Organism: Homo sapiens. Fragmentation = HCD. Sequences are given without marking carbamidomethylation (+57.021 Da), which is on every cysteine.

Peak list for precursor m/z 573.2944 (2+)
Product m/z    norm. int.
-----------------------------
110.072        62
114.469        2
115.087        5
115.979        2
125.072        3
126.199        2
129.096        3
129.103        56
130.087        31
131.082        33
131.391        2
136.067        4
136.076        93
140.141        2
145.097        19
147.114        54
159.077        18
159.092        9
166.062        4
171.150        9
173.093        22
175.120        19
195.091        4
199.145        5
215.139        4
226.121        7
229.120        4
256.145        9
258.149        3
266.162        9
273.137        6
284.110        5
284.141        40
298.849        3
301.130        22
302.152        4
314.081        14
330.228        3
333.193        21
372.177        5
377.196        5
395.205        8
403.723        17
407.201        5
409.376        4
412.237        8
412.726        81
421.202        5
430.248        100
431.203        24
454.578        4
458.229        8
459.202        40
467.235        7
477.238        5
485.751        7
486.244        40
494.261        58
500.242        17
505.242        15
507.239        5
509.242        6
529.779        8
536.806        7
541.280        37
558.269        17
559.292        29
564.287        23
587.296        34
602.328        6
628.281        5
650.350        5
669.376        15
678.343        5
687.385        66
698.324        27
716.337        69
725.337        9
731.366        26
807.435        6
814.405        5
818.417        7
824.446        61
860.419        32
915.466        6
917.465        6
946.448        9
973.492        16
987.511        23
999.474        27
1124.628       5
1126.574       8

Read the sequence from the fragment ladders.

The precursor sits at m/z 573.2944 with charge 2+, so the neutral mass is 1144.574 Da.

y ions, from the C-terminus, starting at water plus a proton (19.018):
y1 147.114: +128.096 = K
y2 333.193: +186.079 = W
y3 430.248: +97.055 = P
y4 559.292: +129.044 = E
y5 687.385: +128.093 = K
y6 824.446: +137.061 = H
y7 987.511: +163.065 = Y
Interval from the last y ion to the full peptide (MH+): 158.07 = a gap, perhaps A + S, or G + T

The b-ion series, read from the N-terminus, with a start of 1.007 (one proton):
b2 159.077: +158.070 = a gap, perhaps A + S, or G + T
b4 459.202: +300.125 = a gap, perhaps H + Y, or N + W
b5 587.296: +128.094 = K
b6 716.337: +129.041 = E
b8 999.474: +283.137 = a gap, perhaps P + W
Spacing between the final b ion and MH+ minus water: 128.10 = K

The steps fix <158.070>YHKEPWK, where a mass stands for residues that they leave open.

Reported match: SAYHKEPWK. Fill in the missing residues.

SA accounts for the 158.070 gap (calc. 158.069).
Peptide mass: 1144.567 Da (calculated).

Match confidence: 99%
Assigned peaks: 110.07 immonium H | 129.10 y1-H2O | 130.09 y1-NH3 | 131.08 a2 | 136.08 immonium Y | 147.11 y1 | 159.08 b2 | 159.09 immonium W | 256.15 int PW-CO | 258.15 int KE | 266.16 int HK | 273.14 int YH-CO | 284.14 int PW | 301.13 int YH | 333.19 y2 | 377.20 int HKE-H2O | 395.21 int HKE | 403.72 y6-H2O(2+) | 407.20 b7(2+) | 412.24 y3-H2O | 412.73 y6(2+) | 430.25 y3 | 431.20 a4 | 459.20 b4 | 485.75 y7-NH3(2+) | 494.26 y7(2+) | 500.24 b8(2+) | 529.78 y8(2+) | 541.28 y4-H2O | 558.27 int YHKE | 559.29 y4 | 564.29 p-H2O(2+) | 587.30 b5 | 669.38 y5-H2O | 687.39 y5 | 698.32 b6-H2O | 716.34 b6 | 824.45 y6 | 987.51 y7 | 999.47 b8